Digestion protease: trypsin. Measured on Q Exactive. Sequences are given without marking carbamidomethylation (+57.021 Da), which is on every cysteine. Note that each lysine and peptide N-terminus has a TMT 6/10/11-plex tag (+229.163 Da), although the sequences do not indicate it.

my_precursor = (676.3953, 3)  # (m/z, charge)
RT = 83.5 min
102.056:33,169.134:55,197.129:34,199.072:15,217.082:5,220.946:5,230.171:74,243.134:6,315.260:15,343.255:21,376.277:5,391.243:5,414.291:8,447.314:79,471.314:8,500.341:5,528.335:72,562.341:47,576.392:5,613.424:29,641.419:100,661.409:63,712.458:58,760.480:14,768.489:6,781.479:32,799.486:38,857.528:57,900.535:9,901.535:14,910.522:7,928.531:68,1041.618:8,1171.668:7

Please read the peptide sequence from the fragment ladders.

Precursor m/z 676.3953 at 3+ works out to 2026.164 Da neutral mass.

y ladder from the C-terminus, baseline water + proton = 19.018:
y2 447.314: +428.296 = tentatively A + K(+229.16), order unknown
y3 562.341: +115.027 = D
y4 661.409: +99.068 = V
y5 760.480: +99.071 = V
y6 857.528: +97.048 = P
Between the last y ion and the whole peptide (MH+): 1169.64 = an unassigned stretch

b series, N-terminal end first, starting from the mass of a proton (1.007):
b1 343.255: +342.248 = L/I with the terminal +229.16
b2 414.291: +71.036 = A
b3 471.314: +57.023 = G
b4 528.335: +57.021 = G
b5 641.419: +113.084 = L/I
b6 712.458: +71.039 = A
b7 799.486: +87.028 = S
b8 928.531: +129.045 = E
b9 1041.618: +113.087 = L/I

Given the precursor mass, the b ion at 1041.618 and the y ion at 857.528 break bonds that are 129.03 apart: E

These steps get as far as LAGGLASELEPVVD[428.296], leaving the gaps open. Read L as L or I.

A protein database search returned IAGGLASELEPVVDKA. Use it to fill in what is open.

Gap 428.296 -> K(tmt)A (428.295)
Total: 2026.172 Da calculated, 2026.164 Da from the precursor.

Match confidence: 0.99
Fragment ions:
447.314 y2
562.341 y3
661.409 y4
760.480 y5
857.528 y6
343.255 b1
414.291 b2
471.314 b3
528.335 b4
641.419 b5
712.458 b6
799.486 b7
928.531 b8
1041.618 b9
781.479 b7-H2O
910.522 b8-H2O
315.260 a1
500.341 a4
613.424 a5
900.535 a8
169.134 int. PV-CO
197.129 int. PV
199.072 int. SE-H2O
217.082 int. SE
243.134 int. EL
102.056 imm E
230.171 cleaved tag